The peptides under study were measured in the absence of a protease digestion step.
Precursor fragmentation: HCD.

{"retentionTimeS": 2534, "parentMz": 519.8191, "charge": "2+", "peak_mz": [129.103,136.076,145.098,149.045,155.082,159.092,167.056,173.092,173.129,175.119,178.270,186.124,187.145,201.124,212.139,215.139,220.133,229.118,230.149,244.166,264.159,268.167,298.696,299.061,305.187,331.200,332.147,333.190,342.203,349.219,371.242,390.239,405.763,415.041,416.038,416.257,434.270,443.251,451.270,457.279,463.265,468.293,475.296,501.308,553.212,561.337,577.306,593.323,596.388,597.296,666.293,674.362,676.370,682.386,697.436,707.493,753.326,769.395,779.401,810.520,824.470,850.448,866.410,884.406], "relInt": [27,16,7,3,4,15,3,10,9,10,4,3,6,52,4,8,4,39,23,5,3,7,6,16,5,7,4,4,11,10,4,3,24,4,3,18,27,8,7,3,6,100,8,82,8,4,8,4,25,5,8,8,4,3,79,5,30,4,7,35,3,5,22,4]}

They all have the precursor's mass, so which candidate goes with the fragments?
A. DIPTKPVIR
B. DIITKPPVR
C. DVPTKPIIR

DIITKPPVR, choice B. How many b and y ions does each candidate match? 4 for A, 12 for B and 1 for C.

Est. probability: 0.99
Fragment matches: y4 = 468.29; y6 = 697.44; a2 = 201.12; b2 = 229.12; y7 = 810.52; y5 = 596.39; y7²⁺ = 405.76; TK internal = 230.15; b3 = 342.20; y6²⁺ = 349.22; y1 = 175.12; b4 = 443.25; IT internal = 215.14; y4-NH3 = 451.27; IT-CO internal = 187.15; y5²⁺ = 298.70; y3 = 371.24; TK-H2O internal = 212.14